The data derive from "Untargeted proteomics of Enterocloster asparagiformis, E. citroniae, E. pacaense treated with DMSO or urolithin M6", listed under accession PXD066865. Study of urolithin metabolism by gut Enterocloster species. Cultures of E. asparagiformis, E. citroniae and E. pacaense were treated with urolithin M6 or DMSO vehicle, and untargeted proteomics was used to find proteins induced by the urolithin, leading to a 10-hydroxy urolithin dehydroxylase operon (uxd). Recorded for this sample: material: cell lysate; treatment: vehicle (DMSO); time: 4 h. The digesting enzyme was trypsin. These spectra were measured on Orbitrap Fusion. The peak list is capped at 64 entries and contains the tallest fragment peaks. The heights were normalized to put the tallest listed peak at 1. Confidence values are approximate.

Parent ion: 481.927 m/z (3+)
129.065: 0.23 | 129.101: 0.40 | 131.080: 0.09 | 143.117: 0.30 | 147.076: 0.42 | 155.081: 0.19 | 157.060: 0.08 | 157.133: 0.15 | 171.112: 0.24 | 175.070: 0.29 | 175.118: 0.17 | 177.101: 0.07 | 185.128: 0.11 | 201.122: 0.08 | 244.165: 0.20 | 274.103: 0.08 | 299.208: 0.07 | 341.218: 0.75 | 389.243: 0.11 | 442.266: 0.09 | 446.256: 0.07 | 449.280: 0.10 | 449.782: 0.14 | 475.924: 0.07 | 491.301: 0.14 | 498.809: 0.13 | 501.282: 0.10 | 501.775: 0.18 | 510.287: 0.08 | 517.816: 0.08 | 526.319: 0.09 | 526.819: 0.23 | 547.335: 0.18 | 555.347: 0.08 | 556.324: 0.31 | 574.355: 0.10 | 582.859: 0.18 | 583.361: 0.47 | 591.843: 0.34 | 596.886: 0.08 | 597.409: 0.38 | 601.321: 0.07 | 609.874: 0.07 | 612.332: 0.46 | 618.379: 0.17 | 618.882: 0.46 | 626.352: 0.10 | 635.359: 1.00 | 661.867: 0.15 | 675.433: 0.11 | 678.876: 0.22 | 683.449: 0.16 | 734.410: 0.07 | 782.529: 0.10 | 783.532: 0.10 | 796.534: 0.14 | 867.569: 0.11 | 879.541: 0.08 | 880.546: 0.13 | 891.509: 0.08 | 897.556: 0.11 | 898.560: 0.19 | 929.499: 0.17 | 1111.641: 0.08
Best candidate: SSSADEALKLTPPK
Confidence: secure, 99%
Mods: none; Bond coverage: 12 of 13; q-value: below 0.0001; Measured neutral mass: 1442.759 Da
Ions assigned:
635.359 → y12++
341.218 → y3+
147.076 → a2+
129.101 → y1-H2O+
591.843 → y11++
556.324 → y10++
175.070 → b2+
171.112 → y3++
678.876 → y13++
244.165 → y2+
683.449 → y6+
157.133 → AL-CO internal
796.534 → y7+
498.809 → y9++
867.569 → y8+
185.128 → AL internal
626.352 → y12-H2O++
442.266 → y4+
1111.641 → y10+
274.103 → SAD internal
157.060 → b2-H2O+
555.347 → y5+
475.924 → p-H2O+++
Looks chimeric with: EKETIVGFQTDKPFKR, 4+, precursor 481.51. Ions: y1+ 175.118, y4+ 547.335, b5+ 601.321, y5+ 675.433, y7+ 891.509